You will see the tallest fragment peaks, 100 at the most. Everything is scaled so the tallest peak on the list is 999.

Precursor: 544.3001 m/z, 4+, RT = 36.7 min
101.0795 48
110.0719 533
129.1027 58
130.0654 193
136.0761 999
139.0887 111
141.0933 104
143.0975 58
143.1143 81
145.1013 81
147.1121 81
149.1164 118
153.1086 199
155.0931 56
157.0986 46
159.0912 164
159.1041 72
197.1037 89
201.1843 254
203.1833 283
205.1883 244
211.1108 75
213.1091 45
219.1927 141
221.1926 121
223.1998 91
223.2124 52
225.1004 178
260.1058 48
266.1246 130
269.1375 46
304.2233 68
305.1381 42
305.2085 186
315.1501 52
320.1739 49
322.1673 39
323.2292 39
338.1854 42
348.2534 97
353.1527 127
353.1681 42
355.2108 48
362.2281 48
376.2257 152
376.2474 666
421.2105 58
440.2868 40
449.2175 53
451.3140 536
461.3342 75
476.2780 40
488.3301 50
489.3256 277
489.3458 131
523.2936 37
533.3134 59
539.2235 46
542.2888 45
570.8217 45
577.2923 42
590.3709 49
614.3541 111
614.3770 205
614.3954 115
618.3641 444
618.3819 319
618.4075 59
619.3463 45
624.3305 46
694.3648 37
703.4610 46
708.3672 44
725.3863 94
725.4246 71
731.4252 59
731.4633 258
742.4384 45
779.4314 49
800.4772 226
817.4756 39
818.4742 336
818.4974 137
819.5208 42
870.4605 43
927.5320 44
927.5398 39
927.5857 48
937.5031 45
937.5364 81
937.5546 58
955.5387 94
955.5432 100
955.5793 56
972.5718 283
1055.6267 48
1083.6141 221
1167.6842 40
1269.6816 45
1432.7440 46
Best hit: (itraq8)-ALEISHQWYQYK(itraq8) (prob. 99%)
PTMs: an iTRAQ 8-plex tag on the N-terminus and an iTRAQ 8-plex tag on K12; Formula: C88[13C]14H152N24[15N]2O26; Calculated monoisotopic mass: 2173.1781 Da; Matched intensity: 47%; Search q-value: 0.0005; Protein's organism: Felis catus; Order not shown by the fragments: none
Explained peaks:
110.0719 → immonium H
136.0761 → immonium Y
159.0912 → immonium W
266.1246 → internal HQ
305.2085 → cleaved tag
348.2534 → a1
353.1527 → internal SHQ
376.2474 → b1
451.3140 → y1
461.3342 → a2
489.3256 → b2
590.3709 → a3
614.3770 → y2
618.3819 → b3
703.4610 → a4
708.3672 → b9-NH3++
725.4246 → y3-NH3
731.4633 → b4
742.4384 → y3
800.4772 → b5-H2O
818.4974 → b5
937.5364 → b6-H2O
955.5432 → b6
1083.6141 → b7
1269.6816 → b8
1432.7440 → b9

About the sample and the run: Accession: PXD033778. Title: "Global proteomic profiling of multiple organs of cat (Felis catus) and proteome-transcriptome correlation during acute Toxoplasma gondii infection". The sample was taken from Felis catus. Sample details: time: 7 days post-infection. Proteolysis: trypsin. MS/MS acquired on TripleTOF 5600.